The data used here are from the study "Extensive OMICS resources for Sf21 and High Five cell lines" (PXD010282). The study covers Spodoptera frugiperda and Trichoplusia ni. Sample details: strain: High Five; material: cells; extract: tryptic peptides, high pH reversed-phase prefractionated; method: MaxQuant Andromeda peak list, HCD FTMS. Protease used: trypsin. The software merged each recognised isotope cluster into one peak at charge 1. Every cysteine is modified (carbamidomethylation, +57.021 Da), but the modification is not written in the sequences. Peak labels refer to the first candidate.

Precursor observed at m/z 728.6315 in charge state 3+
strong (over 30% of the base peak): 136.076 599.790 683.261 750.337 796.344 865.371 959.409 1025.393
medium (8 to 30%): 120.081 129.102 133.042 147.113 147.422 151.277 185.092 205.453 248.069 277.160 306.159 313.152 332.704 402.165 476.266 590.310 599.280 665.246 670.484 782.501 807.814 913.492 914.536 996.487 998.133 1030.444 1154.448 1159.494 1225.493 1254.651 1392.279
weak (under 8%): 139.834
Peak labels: y2 +MR 306.159, y4 +GI 476.266, y5 +N 590.310, y6 +C 750.337, y7 +D 865.371, y8 +C 1025.393, y9 +E 1154.448, y10 +A 1225.493, b6 683.261, b7 +L 796.344, b8 +Y 959.409, b9 +A 1030.444, b10 +E 1159.494, b6-H2O 665.246, C(cam) immonium 133.042, Y immonium 136.076
Rank 1: DLSHDDLYAECDCNGIMR
Certainty: 0.99
Molecular formula: C87H134N26O34S3; Precursor mass error: +0.4 ppm; Explained intensity: 66%; Backbone bonds with an ion: 10 of 17; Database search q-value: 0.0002